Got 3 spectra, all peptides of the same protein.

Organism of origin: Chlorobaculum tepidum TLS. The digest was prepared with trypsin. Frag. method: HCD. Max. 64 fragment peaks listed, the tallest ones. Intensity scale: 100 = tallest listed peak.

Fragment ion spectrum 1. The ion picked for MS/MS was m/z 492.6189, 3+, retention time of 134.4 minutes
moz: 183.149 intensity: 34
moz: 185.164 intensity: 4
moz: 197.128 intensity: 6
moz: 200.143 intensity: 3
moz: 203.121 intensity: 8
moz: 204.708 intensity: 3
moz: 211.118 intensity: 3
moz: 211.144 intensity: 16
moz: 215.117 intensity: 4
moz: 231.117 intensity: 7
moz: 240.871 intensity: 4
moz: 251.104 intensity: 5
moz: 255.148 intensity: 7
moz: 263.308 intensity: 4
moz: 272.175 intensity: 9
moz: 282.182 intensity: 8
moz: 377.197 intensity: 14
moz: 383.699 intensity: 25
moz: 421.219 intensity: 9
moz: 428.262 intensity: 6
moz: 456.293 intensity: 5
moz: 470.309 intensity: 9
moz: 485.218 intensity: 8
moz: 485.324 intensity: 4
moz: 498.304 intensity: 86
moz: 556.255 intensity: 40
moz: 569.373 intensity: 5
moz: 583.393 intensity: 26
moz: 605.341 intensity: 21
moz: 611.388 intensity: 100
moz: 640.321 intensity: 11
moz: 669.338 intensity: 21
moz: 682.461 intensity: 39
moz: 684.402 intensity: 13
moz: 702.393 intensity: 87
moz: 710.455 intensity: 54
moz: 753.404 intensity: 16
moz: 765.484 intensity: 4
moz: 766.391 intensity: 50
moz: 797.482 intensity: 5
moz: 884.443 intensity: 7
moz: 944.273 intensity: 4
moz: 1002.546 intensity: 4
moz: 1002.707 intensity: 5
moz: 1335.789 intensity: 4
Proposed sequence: RVIEIVPLAYM[Oxidation]R 0.99
Marked peaks: [(485.218, "y3"), (556.255, "y4"), (669.338, "y5"), (766.391, "y6"), (383.699, "y6 2+"), (498.304, "b4"), (611.388, "b5"), (710.455, "b6"), (421.219, "y3-CH4SO"), (605.341, "y5-CH4SO"), (702.393, "y6-CH4SO"), (470.309, "a4"), (583.393, "a5"), (682.461, "a6"), (183.149, "internal PL-CO"), (197.128, "internal VP"), (211.144, "internal PL"), (282.182, "internal PLA")]

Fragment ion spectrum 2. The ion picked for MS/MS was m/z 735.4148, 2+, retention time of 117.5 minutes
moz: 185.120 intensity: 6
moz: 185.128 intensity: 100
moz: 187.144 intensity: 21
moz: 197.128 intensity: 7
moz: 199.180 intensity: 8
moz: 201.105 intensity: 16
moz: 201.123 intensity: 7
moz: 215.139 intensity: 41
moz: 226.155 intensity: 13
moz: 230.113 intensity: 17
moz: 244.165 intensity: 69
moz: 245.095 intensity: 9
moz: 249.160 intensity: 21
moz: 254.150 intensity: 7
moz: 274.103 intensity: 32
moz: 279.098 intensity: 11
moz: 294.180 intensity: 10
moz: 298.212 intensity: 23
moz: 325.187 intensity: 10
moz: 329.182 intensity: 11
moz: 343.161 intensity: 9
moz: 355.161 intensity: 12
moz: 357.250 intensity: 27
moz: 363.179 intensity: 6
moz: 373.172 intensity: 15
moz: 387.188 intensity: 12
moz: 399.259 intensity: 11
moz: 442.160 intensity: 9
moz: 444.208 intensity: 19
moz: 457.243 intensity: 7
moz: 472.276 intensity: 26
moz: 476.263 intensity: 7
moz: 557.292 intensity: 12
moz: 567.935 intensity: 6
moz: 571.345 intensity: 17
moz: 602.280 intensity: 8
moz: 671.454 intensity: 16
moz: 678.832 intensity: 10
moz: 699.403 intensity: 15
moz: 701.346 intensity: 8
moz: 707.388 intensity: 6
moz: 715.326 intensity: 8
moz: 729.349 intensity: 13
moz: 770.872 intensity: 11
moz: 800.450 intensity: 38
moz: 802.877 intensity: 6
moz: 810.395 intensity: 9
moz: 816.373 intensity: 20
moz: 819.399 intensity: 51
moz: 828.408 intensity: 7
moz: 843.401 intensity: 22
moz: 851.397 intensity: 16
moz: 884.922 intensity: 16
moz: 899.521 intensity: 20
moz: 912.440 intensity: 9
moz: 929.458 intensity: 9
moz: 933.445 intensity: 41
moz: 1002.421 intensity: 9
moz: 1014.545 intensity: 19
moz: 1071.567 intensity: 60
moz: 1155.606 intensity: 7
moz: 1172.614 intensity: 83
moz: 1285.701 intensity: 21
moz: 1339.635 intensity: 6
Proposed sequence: AIITGDVTQVDLPK 0.99
Marked peaks: [(244.165, "y2"), (357.250, "y3"), (472.276, "y4"), (571.345, "y5"), (699.403, "y6"), (800.450, "y7"), (899.521, "y8"), (1014.545, "y9"), (1071.567, "y10"), (1172.614, "y11"), (1285.701, "y12"), (185.128, "b2"), (298.212, "b3"), (399.259, "b4"), (226.155, "y2-H2O"), (187.144, "internal IT-CO"), (197.128, "internal IT-H2O"), (201.123, "internal VT"), (215.139, "internal IT"), (230.113, "internal TQ"), (274.103, "internal TGD"), (329.182, "internal VTQ"), (343.161, "internal QVD"), (373.172, "internal TGDV"), (387.188, "internal ITGD"), (444.208, "internal DVTQ")]

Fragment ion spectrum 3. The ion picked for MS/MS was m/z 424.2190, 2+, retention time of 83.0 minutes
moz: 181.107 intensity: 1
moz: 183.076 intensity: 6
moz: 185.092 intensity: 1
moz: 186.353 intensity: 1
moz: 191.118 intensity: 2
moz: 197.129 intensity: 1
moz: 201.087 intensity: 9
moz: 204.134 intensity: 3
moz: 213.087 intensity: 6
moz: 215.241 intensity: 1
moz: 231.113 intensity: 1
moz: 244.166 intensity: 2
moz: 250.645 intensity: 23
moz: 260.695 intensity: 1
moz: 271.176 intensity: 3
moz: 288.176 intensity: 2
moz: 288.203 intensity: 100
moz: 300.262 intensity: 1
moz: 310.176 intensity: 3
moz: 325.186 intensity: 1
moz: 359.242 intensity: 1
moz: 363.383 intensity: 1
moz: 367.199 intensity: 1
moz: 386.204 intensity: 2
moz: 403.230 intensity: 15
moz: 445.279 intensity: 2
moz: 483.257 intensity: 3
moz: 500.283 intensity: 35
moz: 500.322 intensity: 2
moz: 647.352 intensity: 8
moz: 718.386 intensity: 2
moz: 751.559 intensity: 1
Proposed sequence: EAFPDIR 0.99
Marked peaks: [(288.203, "y2"), (403.230, "y3"), (500.283, "y4"), (250.645, "y4 2+"), (647.352, "y5"), (718.386, "y6"), (201.087, "b2"), (271.176, "y2-NH3"), (386.204, "y3-NH3"), (483.257, "y4-NH3"), (183.076, "b2-H2O"), (185.092, "internal PD-CO"), (213.087, "internal PD")]

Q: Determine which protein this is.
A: PhoH-like protein (CT1259, Q8KCZ8).

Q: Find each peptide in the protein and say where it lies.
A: EAFPDIR (29-35), RVIEIVPLAYMR (211-222), AIITGDVTQVDLPK (257-270).

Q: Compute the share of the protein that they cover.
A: 33 of its 329 residues (10%).